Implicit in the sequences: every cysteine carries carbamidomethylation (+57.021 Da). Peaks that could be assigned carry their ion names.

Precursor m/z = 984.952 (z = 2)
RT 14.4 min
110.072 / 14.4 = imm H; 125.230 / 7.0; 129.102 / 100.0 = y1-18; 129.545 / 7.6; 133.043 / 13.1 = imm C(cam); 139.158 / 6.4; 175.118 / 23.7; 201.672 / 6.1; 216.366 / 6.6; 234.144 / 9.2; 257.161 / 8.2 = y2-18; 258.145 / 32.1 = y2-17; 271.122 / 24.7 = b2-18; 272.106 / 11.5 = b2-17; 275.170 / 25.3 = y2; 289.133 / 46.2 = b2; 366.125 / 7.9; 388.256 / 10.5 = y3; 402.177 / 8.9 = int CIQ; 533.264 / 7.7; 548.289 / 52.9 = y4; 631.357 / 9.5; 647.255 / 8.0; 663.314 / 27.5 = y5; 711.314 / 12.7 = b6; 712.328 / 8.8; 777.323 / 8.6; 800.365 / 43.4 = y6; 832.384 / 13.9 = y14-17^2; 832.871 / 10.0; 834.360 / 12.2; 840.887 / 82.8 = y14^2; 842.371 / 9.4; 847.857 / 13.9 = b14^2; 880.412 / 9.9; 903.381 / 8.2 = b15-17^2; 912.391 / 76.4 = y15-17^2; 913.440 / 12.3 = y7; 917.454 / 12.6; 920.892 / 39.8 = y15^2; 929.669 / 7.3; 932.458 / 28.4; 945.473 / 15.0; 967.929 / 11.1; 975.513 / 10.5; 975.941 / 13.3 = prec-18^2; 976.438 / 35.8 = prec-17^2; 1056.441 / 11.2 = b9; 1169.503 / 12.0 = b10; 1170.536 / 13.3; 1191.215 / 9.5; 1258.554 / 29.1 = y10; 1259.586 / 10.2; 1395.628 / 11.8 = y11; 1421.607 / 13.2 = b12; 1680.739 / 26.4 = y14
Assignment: KCPSTHSEELHDCIQK (99%)
Modified residues: only the fixed ones
Monoisotopic mass: 1967.8829 Da
Bonds covered: 10 of 15
Measured neutral mass: 1967.889 Da
Order taken from the database: P3-T5, S7-E9, Q15-K16

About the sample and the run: This sample is of Homo sapiens origin. Sample conditions: run type: fraction series; strain: HCCLM3; material: cells; health: hepatocellular carcinoma; method: Q Exactive, data-dependent LC-MS/MS. Precursor fragmentation: HCD.